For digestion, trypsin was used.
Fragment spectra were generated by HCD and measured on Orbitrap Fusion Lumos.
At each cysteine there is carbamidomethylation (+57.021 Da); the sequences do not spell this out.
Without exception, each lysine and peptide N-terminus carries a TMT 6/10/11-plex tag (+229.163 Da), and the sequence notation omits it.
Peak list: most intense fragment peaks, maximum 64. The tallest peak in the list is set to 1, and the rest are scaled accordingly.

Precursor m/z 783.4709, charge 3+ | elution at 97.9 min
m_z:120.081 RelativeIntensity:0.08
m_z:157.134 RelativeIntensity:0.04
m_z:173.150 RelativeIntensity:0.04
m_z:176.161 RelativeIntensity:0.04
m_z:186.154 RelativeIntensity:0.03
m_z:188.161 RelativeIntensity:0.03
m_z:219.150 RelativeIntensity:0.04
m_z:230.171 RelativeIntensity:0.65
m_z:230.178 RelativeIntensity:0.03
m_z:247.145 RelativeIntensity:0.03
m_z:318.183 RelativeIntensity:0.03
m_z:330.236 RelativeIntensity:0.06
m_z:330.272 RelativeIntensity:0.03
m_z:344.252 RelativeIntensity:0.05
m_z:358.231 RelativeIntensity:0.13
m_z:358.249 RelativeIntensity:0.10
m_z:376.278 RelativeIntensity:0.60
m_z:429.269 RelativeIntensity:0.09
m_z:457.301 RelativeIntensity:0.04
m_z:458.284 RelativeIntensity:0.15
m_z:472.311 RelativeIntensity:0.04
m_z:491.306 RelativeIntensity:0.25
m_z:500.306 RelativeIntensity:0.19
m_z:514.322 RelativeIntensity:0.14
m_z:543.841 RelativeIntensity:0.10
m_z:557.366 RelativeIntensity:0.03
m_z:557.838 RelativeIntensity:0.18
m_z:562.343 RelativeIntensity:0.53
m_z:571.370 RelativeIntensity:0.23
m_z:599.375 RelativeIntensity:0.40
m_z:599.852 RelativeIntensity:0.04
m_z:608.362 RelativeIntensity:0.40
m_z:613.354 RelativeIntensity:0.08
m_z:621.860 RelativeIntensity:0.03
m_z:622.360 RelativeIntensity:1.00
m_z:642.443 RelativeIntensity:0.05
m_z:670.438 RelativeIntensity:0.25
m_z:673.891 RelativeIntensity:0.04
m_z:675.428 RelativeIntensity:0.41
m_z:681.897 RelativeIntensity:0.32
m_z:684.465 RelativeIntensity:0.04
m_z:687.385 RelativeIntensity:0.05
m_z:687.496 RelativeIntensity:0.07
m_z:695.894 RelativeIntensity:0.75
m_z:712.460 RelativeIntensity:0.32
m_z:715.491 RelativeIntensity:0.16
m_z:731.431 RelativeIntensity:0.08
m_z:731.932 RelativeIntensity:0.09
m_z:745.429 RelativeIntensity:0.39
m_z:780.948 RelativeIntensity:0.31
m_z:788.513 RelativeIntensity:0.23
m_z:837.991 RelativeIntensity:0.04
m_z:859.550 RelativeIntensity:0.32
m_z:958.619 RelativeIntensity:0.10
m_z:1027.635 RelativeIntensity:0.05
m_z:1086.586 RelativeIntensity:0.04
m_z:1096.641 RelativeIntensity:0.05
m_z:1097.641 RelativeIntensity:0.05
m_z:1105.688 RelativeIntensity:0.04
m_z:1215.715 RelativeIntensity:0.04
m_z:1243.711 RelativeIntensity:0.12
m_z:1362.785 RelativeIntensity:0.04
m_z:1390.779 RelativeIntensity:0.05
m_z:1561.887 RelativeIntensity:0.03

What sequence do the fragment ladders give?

The precursor appears at m/z 783.4709 with charge 3+; its neutral mass is 2347.391 Da.

Take water plus a proton (19.018) as the start and read the y series from the C-terminus:
y1 376.278: +357.260 = K(+229.16)
y2 491.306: +115.028 = D
y3 562.343: +71.037 = A
y4 675.428: +113.085 = L/I
y5 788.513: +113.085 = L/I
y6 859.550: +71.037 = A
y7 958.619: +99.069 = V
y8 1105.688: +147.069 = F
How far from the last y ion to MH+? 1242.71 = a gap, left open

Take a proton (1.007) as the start and read the b series from the N-terminus:
b1 358.231: +357.224 = Q with the terminal +229.16
b2 715.491: +357.260 = K(+229.16)
b? 1027.635: +312.144 = a gap, left open
b? 1243.711: +216.076 = a gap consistent with D + T, or E + S
b? 1390.779: +147.068 = F

Combined: QK<312.144><216.076>FVALLADK. These steps give only the mass of each gap. L is written for L/I.

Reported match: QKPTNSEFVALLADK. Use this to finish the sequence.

PTN accounts for the 312.144 gap (calc. 312.143).
SE accounts for the 216.076 gap (calc. 216.075).
The whole peptide comes to 2347.372 Da, against 2347.391 measured.

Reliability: 99%
What each peak is: {"376.278": "y1 +K", "491.306": "y2 +D", "562.343": "y3 +A", "675.428": "y4 +L", "788.513": "y5 +L", "859.550": "y6 +A", "958.619": "y7 +V", "1105.688": "y8 +F", "358.231": "b1 +Q", "715.491": "b2 +K", "358.249": "b2 2+", "457.301": "b4 2+ +PT", "1027.635": "b5 +N", "514.322": "b5 2+", "557.838": "b6 2+ +S", "1243.711": "b7 +E", "622.360": "b7 2+", "1390.779": "b8 +F", "695.894": "b8 2+", "745.429": "b9 2+ +V", "780.948": "b10 2+ +A", "1097.641": "b6-NH3", "613.354": "b7-H2O 2+", "687.385": "b8-NH3 2+", "330.236": "a1", "687.496": "a2", "1215.715": "a7", "1362.785": "a8", "219.150": "int FV-CO", "247.145": "int FV", "318.183": "int FVA", "120.081": "immonium F", "230.171": "cleaved tag"}